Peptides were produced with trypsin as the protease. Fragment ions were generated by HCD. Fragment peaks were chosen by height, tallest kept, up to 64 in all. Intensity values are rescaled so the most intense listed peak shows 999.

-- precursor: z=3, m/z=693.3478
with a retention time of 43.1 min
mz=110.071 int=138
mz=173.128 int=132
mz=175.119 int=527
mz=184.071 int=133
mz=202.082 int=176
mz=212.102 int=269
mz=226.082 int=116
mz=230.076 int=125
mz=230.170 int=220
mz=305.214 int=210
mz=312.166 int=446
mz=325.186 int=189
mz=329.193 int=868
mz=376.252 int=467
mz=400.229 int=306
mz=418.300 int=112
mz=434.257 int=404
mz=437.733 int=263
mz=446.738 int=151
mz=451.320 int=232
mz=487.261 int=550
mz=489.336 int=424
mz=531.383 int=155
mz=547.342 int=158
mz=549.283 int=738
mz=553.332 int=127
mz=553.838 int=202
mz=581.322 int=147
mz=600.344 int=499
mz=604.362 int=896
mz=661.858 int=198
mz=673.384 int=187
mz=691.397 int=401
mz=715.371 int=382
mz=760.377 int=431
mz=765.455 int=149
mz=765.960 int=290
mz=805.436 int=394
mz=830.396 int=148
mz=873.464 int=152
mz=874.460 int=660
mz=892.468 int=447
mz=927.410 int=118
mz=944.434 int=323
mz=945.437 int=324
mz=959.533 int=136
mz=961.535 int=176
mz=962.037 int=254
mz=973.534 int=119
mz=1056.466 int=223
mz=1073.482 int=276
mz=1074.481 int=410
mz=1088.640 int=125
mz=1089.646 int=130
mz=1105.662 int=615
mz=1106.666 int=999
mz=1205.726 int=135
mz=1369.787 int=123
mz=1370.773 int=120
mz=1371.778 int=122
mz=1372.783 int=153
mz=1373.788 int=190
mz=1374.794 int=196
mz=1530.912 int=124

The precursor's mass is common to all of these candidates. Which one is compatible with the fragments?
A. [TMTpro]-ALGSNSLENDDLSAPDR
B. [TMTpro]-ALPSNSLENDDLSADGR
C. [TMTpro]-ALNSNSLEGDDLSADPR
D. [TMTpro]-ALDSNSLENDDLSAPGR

D: [TMTpro]-ALDSNSLENDDLSAPGR.

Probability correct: 99%
Assignments:
y1+: 175.119
y3+: 329.193
y4+: 400.229
y5+: 487.261
y6+: 600.344
y7+: 715.371
y8+: 830.396
y9+: 944.434
y10+: 1073.482
b1+: 376.252
b2+: 489.336
b3+: 604.362
b4+: 691.397
b5+: 805.436
b6+: 892.468
y3-NH3+: 312.166
y9-NH3+: 927.410
y10-NH3+: 1056.466
b4-H2O+: 673.384
b6-H2O+: 874.460
internal-SN-H2O: 184.071
internal-SN: 202.082
internal-ND: 230.076
tag ion: 305.214
y9+ isotope: 945.437